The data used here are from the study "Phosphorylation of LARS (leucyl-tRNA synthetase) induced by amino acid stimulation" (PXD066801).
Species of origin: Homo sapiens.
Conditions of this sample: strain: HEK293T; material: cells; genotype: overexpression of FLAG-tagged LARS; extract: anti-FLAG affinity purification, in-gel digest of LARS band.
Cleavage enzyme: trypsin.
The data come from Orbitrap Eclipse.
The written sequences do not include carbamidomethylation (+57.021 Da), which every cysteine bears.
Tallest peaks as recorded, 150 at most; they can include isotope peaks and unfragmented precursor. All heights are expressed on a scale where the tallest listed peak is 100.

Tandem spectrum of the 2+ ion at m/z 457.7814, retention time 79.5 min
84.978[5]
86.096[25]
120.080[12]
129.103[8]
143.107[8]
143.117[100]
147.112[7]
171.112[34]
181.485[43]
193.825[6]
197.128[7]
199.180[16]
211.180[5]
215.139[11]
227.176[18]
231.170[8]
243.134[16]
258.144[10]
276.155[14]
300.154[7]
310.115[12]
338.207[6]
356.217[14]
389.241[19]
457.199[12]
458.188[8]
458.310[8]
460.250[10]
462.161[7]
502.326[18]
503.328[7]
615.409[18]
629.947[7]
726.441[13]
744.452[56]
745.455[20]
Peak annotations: imm(L/I) = 86.096, y1-H2O+ = 129.103, a2+ = 143.117, y1+ = 147.112, b2+ = 171.112, int IL-CO = 199.180, int IE-CO = 215.139, int IL = 227.176, int IE = 243.134, y2-H2O+ = 258.144, y2+ = 276.155, b3+ = 300.154, int IEI-H2O = 338.207, int IEI = 356.217, y3+ = 389.241, y4+ = 502.326, y4+ M+1 = 503.328, y5+ = 615.409, y6-H2O+ = 726.441, y6+ = 744.452, y6+ M+1 = 745.455
Proposed peptides:
- GIEILLEK: 99%
Theoretical neutral mass: 913.5484 Da; Matched intensity: 73%; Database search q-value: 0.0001; Protein match: Pumilio homolog 3 (PUM3, Q15397); Position in protein: 638-645; Species: Homo sapiens